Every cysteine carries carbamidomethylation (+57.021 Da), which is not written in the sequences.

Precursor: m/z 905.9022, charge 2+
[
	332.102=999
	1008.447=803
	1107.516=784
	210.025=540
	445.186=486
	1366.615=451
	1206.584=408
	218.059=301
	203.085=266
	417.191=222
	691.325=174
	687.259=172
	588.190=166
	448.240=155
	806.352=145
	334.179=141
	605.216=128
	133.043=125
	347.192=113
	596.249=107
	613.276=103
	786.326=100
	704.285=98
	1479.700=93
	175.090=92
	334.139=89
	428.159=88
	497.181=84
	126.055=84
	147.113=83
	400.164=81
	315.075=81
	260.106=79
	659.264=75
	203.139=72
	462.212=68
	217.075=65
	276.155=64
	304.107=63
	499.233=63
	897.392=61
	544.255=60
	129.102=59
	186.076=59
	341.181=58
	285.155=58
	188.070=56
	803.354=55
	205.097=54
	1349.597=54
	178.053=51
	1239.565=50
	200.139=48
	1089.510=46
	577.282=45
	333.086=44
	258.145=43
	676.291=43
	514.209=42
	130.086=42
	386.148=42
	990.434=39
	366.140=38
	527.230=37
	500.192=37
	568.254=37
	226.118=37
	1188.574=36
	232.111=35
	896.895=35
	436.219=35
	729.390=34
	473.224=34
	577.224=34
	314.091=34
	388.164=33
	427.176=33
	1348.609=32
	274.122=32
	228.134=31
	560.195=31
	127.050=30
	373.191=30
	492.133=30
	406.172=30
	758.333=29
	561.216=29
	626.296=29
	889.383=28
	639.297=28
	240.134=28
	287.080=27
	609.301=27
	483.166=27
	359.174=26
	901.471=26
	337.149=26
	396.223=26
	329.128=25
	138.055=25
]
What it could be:
#1 CGNLCVVTTDNETAEK: 0.99
PTMs: only the fixed ones
Elemental formula: C71H119N21O30S2
Calculated mass: 1809.7873 Da
Mass error: +1.4 ppm
Intensity explained: 70%
Bond coverage: 13 of 15
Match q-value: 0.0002
From protein: aspartate transaminase (PLOB_00016960, A0ABN8R983)
Protein positions: 268-283
Species: Porites lobata
Neutral mass: 1809.790 Da
Fragment matches:
y1-H2O	129.102
y1-NH3	130.086
a1	133.043
y1	147.113
internal NL-CO	200.139
b2	218.059
internal NL	228.134
internal CV-CO	232.111
y2-H2O	258.145
internal CV	260.106
internal LC	274.122
y2	276.155
internal GNL	285.155
a3	304.107
b3-H2O	314.091
b3-NH3	315.075
b3	332.102
y3	347.192
internal CVV	359.174
internal LCV	373.191
internal NLC	388.164
a4	417.191
b4-H2O	427.176
b4-NH3	428.159
b4	445.186
y4	448.240
a5	577.224
y5	577.282
b5-NH3	588.190
b5	605.216
a6	676.291
b6-NH3	687.259
y6	691.325
b6	704.285
b7-NH3	786.326
b7	803.354
y7	806.352
y8-H2O	889.383
prec-H2O^2	896.895
prec-NH3^2	897.392
y9-H2O	990.434
y9	1008.447
y10-H2O	1089.510
y10	1107.516
y11-H2O	1188.574
y11	1206.584
y12-H2O	1348.609
y12-NH3	1349.597
y12	1366.615
y13	1479.700

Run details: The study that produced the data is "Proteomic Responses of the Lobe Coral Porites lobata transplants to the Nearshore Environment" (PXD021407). Sample organism: Porites lobata. Conditions of this sample: material: coral fragment; extract: host S9 post-mitochondrial protein fraction, tryptic digest. The sample was digested using trypsin. Spectra were acquired by HCD fragmentation; the instrument was Q Exactive.